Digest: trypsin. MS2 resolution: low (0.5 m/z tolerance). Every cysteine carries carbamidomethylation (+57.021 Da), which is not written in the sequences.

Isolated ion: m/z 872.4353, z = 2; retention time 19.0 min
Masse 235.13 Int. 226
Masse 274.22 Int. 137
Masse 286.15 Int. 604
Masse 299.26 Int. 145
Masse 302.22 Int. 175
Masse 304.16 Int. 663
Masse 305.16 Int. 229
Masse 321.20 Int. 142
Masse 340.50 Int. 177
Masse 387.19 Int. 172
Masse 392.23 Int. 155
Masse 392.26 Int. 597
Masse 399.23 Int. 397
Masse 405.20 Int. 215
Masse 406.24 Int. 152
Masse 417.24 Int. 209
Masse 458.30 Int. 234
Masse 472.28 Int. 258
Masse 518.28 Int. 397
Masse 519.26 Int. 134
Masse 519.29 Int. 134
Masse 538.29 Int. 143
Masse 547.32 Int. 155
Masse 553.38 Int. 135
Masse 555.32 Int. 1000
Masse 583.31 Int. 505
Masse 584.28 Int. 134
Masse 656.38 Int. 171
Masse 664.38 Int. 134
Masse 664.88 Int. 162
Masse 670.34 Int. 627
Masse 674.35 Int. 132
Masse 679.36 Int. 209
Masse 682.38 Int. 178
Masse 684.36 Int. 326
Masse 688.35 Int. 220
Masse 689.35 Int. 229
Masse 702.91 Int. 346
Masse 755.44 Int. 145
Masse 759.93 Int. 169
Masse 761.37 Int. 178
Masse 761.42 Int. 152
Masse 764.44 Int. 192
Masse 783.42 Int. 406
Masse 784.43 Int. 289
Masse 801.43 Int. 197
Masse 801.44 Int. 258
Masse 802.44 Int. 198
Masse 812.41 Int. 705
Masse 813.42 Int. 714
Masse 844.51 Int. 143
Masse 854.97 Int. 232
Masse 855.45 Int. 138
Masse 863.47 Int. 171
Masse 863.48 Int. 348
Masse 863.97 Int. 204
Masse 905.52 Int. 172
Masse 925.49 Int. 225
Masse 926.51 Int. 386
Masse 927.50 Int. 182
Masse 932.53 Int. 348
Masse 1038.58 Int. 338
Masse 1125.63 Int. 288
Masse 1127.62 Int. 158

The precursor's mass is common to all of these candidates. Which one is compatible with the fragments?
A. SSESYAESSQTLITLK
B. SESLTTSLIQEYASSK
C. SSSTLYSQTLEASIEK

SESLTTSLIQEYASSK, labeled B. Matched b and y fragment ions: 2 for A, 15 for B and 2 for C.

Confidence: 99%
Fragment ions:
- y3+, 321.20
- y4+, 392.26
- y5+, 555.32
- y6+, 684.36
- y7+, 812.41
- y8+, 925.49
- y9+, 1038.58
- y10+, 1125.63
- y12++, 664.38
- y14++, 764.44
- b3+, 304.16
- b4+, 417.24
- b5+, 518.28
- b9+, 932.53
- y5-NH3+, 538.29
- b3-H2O+, 286.15
- b4-H2O+, 399.23
- b7-H2O+, 688.35
- b8-H2O+, 801.44
- precursor-H2O++, 863.48
- b5+ 13C, 519.26